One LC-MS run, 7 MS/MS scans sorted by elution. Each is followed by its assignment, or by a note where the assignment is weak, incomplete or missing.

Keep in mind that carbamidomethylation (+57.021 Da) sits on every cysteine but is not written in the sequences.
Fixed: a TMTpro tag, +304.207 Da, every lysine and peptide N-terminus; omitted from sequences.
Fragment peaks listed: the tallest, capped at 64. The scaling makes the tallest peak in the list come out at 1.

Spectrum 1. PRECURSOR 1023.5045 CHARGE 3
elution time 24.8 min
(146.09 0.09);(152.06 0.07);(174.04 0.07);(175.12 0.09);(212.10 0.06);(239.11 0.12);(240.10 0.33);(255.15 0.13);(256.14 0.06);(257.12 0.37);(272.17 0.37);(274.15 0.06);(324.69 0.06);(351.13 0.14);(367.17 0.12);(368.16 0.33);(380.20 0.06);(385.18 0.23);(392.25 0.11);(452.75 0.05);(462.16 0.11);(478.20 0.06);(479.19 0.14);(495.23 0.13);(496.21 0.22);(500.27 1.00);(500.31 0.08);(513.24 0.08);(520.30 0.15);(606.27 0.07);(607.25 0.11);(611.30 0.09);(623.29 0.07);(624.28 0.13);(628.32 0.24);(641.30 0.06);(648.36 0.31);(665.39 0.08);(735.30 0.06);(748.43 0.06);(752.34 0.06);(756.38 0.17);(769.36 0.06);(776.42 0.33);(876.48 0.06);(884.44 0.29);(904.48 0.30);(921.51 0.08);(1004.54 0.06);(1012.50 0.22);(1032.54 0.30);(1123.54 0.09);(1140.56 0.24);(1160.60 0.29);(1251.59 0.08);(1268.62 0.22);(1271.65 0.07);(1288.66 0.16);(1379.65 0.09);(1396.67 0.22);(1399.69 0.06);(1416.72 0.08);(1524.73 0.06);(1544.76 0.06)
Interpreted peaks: 175.12 = y1; 255.15 = y2-17; 257.12 = QQ internal; 272.17 = y2; 385.18 = QQQ internal; 392.25 = b1; 500.27 = y4; 513.24 = QQQQ internal; 520.30 = b2; 611.30 = y5-17; 628.32 = y5; 648.36 = b3; 748.43 = a4; 756.38 = y6; 776.42 = b4; 876.48 = a5; 884.44 = y7; 904.48 = b5; 1004.54 = a6; 1012.50 = y8; 1032.54 = b6; 1123.54 = y9-17; 1140.56 = y9; 1160.60 = b7; 1251.59 = y10-17; 1268.62 = y10; 1288.66 = b8; 1379.65 = y11-17; 1396.67 = y11; 1399.69 = b9-17; 1416.72 = b9; 1524.73 = y12
Top candidate: SQQQQQQQQQQQQQQQQQPMPR (prob. 99%)
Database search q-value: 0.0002; Neutral mass: 3067.492 Da; Residues whose order the peaks leave open: P19-M20

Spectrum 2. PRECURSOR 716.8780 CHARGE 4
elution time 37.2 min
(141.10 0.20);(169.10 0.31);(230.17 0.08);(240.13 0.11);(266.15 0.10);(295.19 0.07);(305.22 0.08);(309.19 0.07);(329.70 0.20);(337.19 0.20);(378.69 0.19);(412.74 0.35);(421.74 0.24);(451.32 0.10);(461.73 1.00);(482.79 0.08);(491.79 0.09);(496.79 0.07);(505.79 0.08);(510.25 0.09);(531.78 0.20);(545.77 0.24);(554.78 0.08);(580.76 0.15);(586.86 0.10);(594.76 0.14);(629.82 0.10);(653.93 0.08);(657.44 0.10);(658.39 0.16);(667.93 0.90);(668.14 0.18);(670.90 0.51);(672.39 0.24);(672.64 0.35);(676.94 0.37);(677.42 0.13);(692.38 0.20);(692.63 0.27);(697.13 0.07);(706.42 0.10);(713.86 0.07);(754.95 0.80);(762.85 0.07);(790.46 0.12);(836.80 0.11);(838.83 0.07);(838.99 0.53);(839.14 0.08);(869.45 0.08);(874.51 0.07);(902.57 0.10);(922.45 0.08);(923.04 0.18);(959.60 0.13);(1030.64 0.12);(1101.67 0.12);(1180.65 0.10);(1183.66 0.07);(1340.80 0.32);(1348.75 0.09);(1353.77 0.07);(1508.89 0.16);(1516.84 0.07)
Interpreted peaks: 141.10 = PA-28 internal; 169.10 = PA internal; 240.13 = APA internal; 266.15 = PAP internal; 295.19 = b2^2+; 305.22 = whole tag; 329.70 = b3-98^2+; 337.19 = PAPA internal; 378.69 = b3^2+; 451.32 = y1; 461.73 = b5-98^2+; 510.25 = b6-98^2+; 545.77 = b7-98^2+; 586.86 = y9^2+; 594.76 = b7^2+; 629.82 = b9-98^2+; 670.90 = y11^2+; 692.38 = precursor-98^4+; 692.63 = precursor-98^4+ M+1; 706.42 = y12^2+; 713.86 = b11-98^2+; 754.95 = y13^2+; 762.85 = b11^2+; 790.46 = y14^2+; 838.99 = y15^2+; 874.51 = y16^2+; 902.57 = y5; 922.45 = b5-98; 923.04 = y17^2+; 959.60 = y6; 1030.64 = y7; 1101.67 = y8; 1340.80 = y11; 1508.89 = y13
Top candidate: QRS[+79.9663]PS[+79.9663]PAPAPAPAAAAGPPTRK (prob. 98%)
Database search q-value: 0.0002; Neutral mass: 2863.483 Da; Residues whose order the peaks leave open: Q1-R2, P4-S5, P12-A13, P18-R21

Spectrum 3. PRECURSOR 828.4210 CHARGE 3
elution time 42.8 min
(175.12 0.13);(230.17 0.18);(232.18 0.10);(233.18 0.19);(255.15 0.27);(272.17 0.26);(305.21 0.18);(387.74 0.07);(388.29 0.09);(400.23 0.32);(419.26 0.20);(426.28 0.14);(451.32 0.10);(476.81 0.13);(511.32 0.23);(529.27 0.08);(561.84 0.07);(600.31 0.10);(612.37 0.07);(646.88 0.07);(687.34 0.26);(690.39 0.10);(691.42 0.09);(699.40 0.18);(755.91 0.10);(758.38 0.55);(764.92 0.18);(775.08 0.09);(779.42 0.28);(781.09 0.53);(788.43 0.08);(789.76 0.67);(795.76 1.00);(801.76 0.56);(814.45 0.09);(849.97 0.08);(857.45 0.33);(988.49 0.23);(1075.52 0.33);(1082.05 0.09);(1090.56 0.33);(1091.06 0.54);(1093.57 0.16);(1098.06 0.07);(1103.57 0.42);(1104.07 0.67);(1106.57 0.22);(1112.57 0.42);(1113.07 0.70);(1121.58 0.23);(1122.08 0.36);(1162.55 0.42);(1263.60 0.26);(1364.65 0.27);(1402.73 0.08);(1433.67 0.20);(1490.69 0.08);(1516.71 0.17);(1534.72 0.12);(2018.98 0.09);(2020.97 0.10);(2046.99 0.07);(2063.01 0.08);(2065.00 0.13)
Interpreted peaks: 175.12 = y1; 255.15 = y2-17; 272.17 = y2; 305.21 = whole tag; 400.23 = y3; 419.26 = b1; 426.28 = b2^2+; 476.81 = b3^2+; 511.32 = b4-98^2+; 529.27 = y4; 561.84 = b5-98^2+; 600.31 = y5; 612.37 = b6-98^2+; 687.34 = y6; 699.40 = b8-98^2+; 758.38 = y7; 764.92 = b9-98^2+; 795.76 = precursor-98^3+; 814.45 = b10-98^2+; 849.97 = b11-98^2+; 857.45 = y8; 988.49 = y9; 1075.52 = y10; 1162.55 = y11; 1263.60 = y12; 1364.65 = y13; 1433.67 = y14-98; 1534.72 = y15-98; 2046.99 = y16-18; 2065.00 = y16
Top candidate: NKTS[+79.9663]TTSSMVASAEQPR (prob. 98%)
Neutral mass: 2482.241 Da; Residues whose order the peaks leave open: none

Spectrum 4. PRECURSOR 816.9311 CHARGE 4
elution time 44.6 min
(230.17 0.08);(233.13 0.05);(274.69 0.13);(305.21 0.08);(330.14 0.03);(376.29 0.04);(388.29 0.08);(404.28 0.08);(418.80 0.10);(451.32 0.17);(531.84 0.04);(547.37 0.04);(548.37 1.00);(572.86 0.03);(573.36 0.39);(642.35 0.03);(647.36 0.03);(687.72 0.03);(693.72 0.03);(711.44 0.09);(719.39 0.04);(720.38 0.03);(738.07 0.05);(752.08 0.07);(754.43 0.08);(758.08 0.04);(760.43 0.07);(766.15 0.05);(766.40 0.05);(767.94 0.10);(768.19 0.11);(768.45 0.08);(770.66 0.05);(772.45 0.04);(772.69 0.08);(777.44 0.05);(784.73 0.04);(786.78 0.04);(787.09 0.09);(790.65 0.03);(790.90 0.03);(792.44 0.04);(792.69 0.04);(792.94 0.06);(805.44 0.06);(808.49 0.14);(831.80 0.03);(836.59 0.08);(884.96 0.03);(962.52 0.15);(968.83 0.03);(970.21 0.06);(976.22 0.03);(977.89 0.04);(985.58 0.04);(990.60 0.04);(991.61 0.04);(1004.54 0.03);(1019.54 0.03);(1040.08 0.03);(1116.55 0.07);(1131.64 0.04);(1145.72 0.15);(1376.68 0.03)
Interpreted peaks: 274.69 = y2^2+; 305.21 = whole tag; 376.29 = a1; 404.28 = b1; 418.80 = b2^2+; 451.32 = y1; 531.84 = b4^2+; 548.37 = y2; 573.36 = b5-98^2+; 711.44 = y3; 792.44 = precursor-98^4+; 792.69 = precursor-98^4+ M+1; 792.94 = precursor-98^4+ M+2; 808.49 = y4; 836.59 = b2; 962.52 = y15-98^2+; 1040.08 = b14-98^2+; 1145.72 = b5-98
Top candidate: VKPET[+79.9663]PPRQSHSGSIS[+79.9663]PYPK (prob. 90%)
Neutral mass: 3263.695 Da; Residues whose order the peaks leave open: P3-E4, T5-S16

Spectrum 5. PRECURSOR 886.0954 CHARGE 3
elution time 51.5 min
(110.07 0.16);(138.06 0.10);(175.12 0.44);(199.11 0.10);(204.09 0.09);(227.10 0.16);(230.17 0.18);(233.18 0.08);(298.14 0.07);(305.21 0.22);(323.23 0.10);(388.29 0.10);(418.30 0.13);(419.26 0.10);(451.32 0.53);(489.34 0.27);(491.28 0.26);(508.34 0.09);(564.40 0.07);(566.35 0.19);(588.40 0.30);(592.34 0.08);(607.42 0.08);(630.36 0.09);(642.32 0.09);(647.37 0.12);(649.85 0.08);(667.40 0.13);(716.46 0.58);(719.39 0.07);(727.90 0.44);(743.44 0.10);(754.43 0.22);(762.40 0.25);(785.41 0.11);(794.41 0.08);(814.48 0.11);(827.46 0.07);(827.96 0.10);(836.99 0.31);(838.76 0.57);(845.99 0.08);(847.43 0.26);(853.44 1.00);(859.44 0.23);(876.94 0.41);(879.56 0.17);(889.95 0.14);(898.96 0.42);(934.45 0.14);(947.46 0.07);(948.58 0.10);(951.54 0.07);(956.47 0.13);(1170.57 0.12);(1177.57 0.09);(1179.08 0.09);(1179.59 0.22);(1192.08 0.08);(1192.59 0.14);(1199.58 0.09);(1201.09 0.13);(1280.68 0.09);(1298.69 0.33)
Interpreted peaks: 110.07 = immonium H; 175.12 = y1; 305.21 = whole tag; 419.26 = b1; 630.36 = y6; 647.37 = b3; 649.85 = y12^2+; 719.39 = y13-17^2+; 727.90 = y13^2+; 743.44 = y7; 762.40 = b4; 785.41 = y14^2+; 814.48 = y8; 853.44 = precursor-98^3+; 898.96 = y17-98^2+; 951.54 = y9; 956.47 = y18-98^2+; 1192.59 = b20-98^2+; 1280.68 = y12-18; 1298.69 = y12
Top candidate: NIDDGTS[+79.9663]DRPYSHALVAGIDR (prob. 55%); else NIDDGT[+79.9663]SDRPYSHALVAGIDR (prob. 45%)
These differ only in where the modification sits.
Neutral mass: 2655.264 Da

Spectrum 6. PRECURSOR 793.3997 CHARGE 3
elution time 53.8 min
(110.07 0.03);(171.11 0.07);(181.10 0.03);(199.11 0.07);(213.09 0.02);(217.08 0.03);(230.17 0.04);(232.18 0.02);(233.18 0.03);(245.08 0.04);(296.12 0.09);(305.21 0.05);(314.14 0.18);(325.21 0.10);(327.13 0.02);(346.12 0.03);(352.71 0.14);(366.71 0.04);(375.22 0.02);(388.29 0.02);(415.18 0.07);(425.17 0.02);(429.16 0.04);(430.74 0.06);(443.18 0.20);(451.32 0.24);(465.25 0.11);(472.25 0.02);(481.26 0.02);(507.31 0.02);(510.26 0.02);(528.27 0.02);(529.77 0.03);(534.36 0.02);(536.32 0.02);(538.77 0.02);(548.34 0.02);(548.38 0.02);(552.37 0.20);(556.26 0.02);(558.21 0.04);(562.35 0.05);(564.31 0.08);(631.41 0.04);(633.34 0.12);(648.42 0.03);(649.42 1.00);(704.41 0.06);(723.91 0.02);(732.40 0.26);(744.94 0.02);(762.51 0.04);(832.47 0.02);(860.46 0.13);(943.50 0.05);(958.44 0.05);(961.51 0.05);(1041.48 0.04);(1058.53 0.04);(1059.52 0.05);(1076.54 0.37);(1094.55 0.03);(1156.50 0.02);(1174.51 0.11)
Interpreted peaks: 171.11 = PT-28 internal; 181.10 = PT-18 internal; 199.11 = PT internal; 213.09 = DP internal; 217.08 = TD internal; 245.08 = DE internal; 296.12 = TDP-18 internal; 305.21 = whole tag; 314.14 = TDP internal; 325.21 = y3^2+; 346.12 = TDE internal; 415.18 = TDPT internal; 429.16 = DPTD internal; 443.18 = PTDE internal; 451.32 = y1; 465.25 = b1; 534.36 = y2-18; 536.32 = a2; 552.37 = y2; 556.26 = PTDEI internal; 564.31 = b2; 631.41 = y3-18; 633.34 = b3-98; 649.42 = y3; 732.40 = b4-98; 762.51 = y4; 860.46 = b5-98; 958.44 = b5; 961.51 = b6-98; 1041.48 = b6-18; 1076.54 = b7-98; 1156.50 = b7-18; 1174.51 = b7
Top candidate: CVS[+79.9663]VQTDPTDEIPTK (prob. 99%)
Neutral mass: 2377.177 Da; Residues whose order the peaks leave open: S3-Q5, T6-D7, P8-E11

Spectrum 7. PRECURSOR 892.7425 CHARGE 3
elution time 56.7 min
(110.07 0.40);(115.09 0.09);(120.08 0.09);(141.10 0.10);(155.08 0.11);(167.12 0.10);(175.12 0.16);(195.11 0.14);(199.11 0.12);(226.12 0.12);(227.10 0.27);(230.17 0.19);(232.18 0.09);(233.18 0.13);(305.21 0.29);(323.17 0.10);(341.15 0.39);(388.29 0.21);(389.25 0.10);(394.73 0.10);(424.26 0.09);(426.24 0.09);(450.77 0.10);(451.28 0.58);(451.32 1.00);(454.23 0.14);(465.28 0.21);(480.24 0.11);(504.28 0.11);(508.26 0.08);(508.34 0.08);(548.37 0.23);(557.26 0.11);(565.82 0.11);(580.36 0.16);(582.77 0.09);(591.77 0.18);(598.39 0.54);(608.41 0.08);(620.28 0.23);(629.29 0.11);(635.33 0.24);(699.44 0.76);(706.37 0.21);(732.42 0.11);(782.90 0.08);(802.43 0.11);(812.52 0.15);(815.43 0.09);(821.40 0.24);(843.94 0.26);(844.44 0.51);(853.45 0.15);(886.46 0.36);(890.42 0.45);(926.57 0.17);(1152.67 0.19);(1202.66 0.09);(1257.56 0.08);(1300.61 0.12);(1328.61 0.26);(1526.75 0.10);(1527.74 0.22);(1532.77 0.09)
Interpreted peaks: 120.08 = immonium F; 226.12 = GAP internal; 305.21 = whole tag; 341.15 = PEN internal; 451.32 = y1; 454.23 = PENL internal; 598.39 = y2; 635.33 = b3; 699.44 = y3; 706.37 = b4; 812.52 = y4; 821.40 = b5; 890.42 = b6-98; 926.57 = y5; 1152.67 = y7
Top candidate: SQDADS[+79.9663]PGS[+79.9663]SGAPENLTFK (prob. 50%); else SQDADS[+79.9663]PGSS[+79.9663]GAPENLTFK (prob. 45%)
These differ only in where the modification sits.
Neutral mass: 2675.206 Da

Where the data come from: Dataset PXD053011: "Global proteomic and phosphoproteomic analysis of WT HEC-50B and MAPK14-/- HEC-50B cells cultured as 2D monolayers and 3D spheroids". The sample was obtained from Homo sapiens. Experimental condition: strain: HEC-50B; material: cells; time: 12 days culture; extract: phosphopeptides (Fe-NTA enrichment); mixed conditions: wild type and MAPK14 knockout, 2D monolayer and 3D spheroid; fraction: 3. The proteins underwent trypsin digestion. Acquisition details: instrument Orbitrap Exploris 480, fragmentation HCD.